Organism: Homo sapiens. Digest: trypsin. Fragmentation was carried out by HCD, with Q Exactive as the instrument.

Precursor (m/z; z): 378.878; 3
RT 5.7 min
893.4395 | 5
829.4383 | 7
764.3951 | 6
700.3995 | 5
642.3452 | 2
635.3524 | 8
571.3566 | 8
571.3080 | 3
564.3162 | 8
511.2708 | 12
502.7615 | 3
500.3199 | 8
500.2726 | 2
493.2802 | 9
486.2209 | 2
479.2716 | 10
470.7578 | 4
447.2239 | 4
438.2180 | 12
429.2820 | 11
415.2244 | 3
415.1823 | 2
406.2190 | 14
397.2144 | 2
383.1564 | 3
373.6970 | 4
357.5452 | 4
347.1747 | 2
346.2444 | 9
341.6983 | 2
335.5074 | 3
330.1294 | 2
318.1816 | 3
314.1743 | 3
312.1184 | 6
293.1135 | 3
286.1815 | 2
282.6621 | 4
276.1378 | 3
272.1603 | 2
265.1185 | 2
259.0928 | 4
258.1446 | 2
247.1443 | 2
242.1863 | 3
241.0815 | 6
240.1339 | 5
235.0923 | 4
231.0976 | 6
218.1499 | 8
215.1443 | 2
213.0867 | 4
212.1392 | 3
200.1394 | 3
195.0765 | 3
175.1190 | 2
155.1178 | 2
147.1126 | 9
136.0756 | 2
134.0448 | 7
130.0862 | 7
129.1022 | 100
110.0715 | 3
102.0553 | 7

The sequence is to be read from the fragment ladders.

The precursor has m/z 378.878 and charge 3+, which gives a neutral mass of 1133.612 Da.

Start at 19.018 (water plus a proton) and follow the y series from the C-terminus:
y1 147.1126: +128.0948 = K
y2 218.1499: +71.0373 = A
y3 346.2444: +128.0945 = K
y4 493.2802: +147.0358 = M(+15.99)
y5 564.3162: +71.0360 = A
y6 635.3524: +71.0362 = A
y7 764.3951: +129.0427 = E
y8 893.4395: +129.0444 = E
Whole peptide (MH+) minus the last y ion: 241.18 = perhaps K + L/I (order unknown)

The b-ion series, read from the N-terminus, with a start of 1.007 (one proton):
b2 242.1863: +241.1790 = perhaps K + L/I (order unknown)
b4 500.2726: +258.0863 = a mass that would fit E + E
b5 571.3080: +71.0354 = A
b6 642.3452: +71.0372 = A

Sequence with mass gaps: [241.1790 Da]EEAAM(ox)KAK.

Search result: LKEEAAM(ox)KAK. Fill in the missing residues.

The gap of 241.1790 is LK, calculated 241.179.
Its calculated mass is 1133.611 Da, and the precursor gives 1133.612.

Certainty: 0.99
Assigned peaks:
- y1+, 147.1126
- y2+, 218.1499
- y3+, 346.2444
- y4+, 493.2802
- y4++, 247.1443
- y5+, 564.3162
- y5++, 282.6621
- y6+, 635.3524
- y6++, 318.1816
- y7+, 764.3951
- y8+, 893.4395
- y8++, 447.2239
- y9++, 511.2708
- b2+, 242.1863
- b4+, 500.2726
- b5+, 571.3080
- b6+, 642.3452
- y1-H2O+, 129.1022
- y1-NH3+, 130.0862
- y2-H2O+, 200.1394
- y4-CH4SO+, 429.2820
- y4-CH4SO++, 215.1443
- y5-CH4SO+, 500.3199
- y6-CH4SO+, 571.3566
- y6-CH4SO++, 286.1815
- y7-CH4SO+, 700.3995
- y7-H2O++, 373.6970
- y8-CH4SO+, 829.4383
- y8-CH4SO++, 415.2244
- y8-H2O++, 438.2180
- y9-CH4SO++, 479.2716
- y9-NH3++, 502.7615
- prec-CH4SO+++, 357.5452
- int EEA-H2O, 312.1184
- int EEA, 330.1294
- int AM(ox)K, 347.1747
- immonium E, 102.0553